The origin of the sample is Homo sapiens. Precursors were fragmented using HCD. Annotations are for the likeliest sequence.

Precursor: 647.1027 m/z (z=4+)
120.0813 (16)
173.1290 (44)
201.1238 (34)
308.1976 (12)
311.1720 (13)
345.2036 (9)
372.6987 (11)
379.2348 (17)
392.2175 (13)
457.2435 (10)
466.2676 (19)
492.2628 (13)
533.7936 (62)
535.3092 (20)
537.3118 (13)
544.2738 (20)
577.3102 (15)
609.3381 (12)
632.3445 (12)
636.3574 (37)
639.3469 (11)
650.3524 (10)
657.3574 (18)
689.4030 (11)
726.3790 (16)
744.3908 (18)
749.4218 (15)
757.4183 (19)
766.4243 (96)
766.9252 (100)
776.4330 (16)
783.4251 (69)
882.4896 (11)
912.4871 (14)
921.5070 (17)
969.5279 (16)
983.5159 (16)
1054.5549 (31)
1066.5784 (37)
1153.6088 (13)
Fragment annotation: y5+ 535.3092; y6+ 636.3574; y7+ 783.4251; y7++ 392.2175; y8+ 882.4896; y9+ 969.5279; y10+ 1066.5784; y10++ 533.7936; y11+ 1153.6088; y11++ 577.3102; y15++ 766.4243; y19++ 921.5070; b2+ 201.1238; b6+ 544.2738; b7+ 657.3574; b8+ 744.3908; b10+ 912.4871; b11+ 983.5159; b12+ 1054.5549; y15-H2O++ 757.4183; b7-H2O+ 639.3469; b8-H2O+ 726.3790; a2+ 173.1290; int(PPL) 308.1976; int(PAAA) 311.1720; int(APPL) 379.2348; int(PPLAS) 466.2676; immonium F 120.0813; y15++ isotope 766.9252
Rank 1: SLASGQLSPAAAPPLASPSVFTSTLSK, secure, 99%
Modified residues: none | Backbone bonds with an ion: 14 of 26 | Taxon: Homo sapiens | Residues the ladder does not order: S1-L2, A3-Q6, P9-A10, P13-A16, S23-K27